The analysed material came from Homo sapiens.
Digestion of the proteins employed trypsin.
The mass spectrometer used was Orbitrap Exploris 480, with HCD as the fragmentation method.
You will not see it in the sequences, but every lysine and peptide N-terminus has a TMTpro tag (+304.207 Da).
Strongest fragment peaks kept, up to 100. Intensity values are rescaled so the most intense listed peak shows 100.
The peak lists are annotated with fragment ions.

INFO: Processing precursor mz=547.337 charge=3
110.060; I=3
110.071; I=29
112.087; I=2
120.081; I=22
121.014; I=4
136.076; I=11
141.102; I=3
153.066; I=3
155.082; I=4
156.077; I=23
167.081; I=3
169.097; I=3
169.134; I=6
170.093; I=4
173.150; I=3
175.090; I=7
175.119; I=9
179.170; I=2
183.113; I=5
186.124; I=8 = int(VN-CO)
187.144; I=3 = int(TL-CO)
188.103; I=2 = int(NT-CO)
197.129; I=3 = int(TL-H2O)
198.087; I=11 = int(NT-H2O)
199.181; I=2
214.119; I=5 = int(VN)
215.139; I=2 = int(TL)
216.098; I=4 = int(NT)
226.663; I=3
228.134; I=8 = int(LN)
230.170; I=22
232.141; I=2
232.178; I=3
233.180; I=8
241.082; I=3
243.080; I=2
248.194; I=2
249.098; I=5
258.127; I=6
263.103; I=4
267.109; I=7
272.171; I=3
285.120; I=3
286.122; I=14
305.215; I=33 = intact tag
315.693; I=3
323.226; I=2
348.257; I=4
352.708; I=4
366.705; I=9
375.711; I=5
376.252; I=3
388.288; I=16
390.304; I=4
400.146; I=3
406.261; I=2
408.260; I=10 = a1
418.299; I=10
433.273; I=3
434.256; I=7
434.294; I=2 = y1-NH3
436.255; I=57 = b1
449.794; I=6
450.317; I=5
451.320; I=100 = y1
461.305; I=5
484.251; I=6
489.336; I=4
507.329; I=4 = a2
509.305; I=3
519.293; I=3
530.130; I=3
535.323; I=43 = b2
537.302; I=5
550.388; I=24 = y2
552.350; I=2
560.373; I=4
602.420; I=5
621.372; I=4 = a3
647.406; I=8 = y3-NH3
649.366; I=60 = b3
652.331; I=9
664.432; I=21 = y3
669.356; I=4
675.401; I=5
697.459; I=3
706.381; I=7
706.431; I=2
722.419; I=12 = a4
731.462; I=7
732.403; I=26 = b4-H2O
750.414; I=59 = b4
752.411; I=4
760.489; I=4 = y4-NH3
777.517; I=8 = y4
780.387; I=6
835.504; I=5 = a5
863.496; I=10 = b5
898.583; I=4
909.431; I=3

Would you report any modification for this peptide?
The answer is no.

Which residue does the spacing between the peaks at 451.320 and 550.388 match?
The gap amounts to 99.068; the matching residue is valine (V) at residue mass 99.068.

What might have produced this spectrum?
MVNTLLNVK, 99%